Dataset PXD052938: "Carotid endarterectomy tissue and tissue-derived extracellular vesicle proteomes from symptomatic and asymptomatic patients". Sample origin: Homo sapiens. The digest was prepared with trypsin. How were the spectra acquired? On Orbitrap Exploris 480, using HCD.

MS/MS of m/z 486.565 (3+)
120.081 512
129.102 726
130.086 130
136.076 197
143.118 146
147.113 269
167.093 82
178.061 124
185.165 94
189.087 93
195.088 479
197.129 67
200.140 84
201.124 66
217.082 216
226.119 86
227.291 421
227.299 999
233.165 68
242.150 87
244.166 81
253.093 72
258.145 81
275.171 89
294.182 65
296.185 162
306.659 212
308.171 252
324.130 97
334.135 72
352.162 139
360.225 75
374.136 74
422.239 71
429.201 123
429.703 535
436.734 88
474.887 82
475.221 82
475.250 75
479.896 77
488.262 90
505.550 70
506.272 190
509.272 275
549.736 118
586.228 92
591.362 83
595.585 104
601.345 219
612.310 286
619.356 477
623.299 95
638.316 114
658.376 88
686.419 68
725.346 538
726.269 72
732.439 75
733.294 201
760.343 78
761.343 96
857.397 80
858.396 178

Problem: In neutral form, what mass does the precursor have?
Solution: It comes to 1456.673 Da, via (m/z − 1.00728) × 3.

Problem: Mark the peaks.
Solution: 129.102 (y1-18), 120.081 (F immonium), 195.088 (b2), 612.310 (y5), 147.113 (y1), 306.659 (y5(2+)), 733.294 (b6), 352.162 (internal-HDV), 130.086 (y1-17), 549.736 (b9(2+)), 324.130 (b3), 623.299 (y10-18(2+)), 586.228 (b5), 436.734 (y7(2+)), 167.093 (a2), 360.225 (y3), 475.250 (y4)

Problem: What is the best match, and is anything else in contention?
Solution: GHEFDFIHDVNK (99%)

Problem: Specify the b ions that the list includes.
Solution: b2, b3, b5, b6 and b9.

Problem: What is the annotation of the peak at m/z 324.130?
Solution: The ion b3 gives the peak at m/z 324.130; it corresponds to the first 3 residues (GHE), charge 1+.

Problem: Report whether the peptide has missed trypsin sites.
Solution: No.